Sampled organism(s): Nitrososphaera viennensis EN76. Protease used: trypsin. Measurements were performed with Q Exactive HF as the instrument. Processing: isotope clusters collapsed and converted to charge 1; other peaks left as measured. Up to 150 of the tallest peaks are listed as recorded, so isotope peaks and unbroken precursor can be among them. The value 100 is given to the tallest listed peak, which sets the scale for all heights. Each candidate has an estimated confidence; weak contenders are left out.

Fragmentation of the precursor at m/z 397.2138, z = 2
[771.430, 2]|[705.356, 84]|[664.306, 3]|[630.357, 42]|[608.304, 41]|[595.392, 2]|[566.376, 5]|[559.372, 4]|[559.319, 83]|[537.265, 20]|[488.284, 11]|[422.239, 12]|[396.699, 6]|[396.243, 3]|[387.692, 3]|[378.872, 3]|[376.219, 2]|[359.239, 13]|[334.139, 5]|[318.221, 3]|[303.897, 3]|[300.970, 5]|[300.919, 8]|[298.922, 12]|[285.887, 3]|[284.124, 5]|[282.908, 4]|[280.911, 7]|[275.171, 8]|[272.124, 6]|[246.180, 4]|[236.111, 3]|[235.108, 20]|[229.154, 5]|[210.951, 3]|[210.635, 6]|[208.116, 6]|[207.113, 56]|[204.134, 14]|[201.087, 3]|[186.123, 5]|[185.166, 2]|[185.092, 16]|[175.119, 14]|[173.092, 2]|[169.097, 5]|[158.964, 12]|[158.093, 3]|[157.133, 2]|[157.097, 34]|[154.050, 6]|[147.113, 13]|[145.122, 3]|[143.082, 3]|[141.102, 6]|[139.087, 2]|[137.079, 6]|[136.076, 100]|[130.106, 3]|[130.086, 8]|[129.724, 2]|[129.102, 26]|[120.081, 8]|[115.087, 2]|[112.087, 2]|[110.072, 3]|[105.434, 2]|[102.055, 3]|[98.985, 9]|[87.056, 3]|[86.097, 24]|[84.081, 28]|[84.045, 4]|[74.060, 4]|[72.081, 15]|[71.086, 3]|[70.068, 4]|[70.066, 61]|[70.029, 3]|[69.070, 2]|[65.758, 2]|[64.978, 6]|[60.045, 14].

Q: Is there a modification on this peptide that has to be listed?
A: No modification to report.

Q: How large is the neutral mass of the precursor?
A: Neutral mass: 792.413 Da; formula: (m/z − 1.00728) × 2.

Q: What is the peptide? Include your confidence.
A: YAAEAIR
Assignment confidence: very high

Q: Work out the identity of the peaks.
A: imm E-H2O at 84.045, imm L/I at 86.097, imm E at 102.055, imm R-NH3 at 112.087, imm Y at 136.076, imm Y 13C at 137.079, y1-NH3 at 158.093, y1 at 175.119, a2 at 207.113, a2 13C at 208.116, b2 at 235.108, b2 13C at 236.111, int. AAE at 272.124, y3 at 359.239, y4 at 488.284, y5 at 559.319, y6 at 630.357

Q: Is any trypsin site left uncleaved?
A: None.

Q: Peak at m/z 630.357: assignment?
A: m/z 630.357: y6, the last 6 residues (AAEAIR), charge 1+.